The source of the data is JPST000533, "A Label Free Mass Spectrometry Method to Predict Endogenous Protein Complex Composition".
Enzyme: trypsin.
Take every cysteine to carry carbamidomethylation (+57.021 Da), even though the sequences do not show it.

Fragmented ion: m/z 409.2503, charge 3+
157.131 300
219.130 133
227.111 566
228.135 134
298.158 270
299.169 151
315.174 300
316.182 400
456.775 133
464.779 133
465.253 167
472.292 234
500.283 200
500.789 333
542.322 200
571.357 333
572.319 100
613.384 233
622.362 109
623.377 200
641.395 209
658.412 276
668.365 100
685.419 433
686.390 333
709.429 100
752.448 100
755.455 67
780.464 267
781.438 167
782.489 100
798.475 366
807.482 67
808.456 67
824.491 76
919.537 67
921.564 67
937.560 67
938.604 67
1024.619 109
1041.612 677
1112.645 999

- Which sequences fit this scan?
  - LASRLNVRPSI	confident, 98%

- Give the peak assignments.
  1112.645: y10, 1041.612: y9, 316.182: y3, 798.475: y7, 571.357: y5, 157.131: a2, 315.174: int. ASR, 780.464: y7-H2O, 472.292: y4, 781.438: y7-NH3, 228.135: y4-NH3²⁺, 219.130: y2, 668.365: y6-NH3, 937.560: y8-NH3

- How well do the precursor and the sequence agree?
  Error -1.0 ppm vs. calculated m/z 409.2507.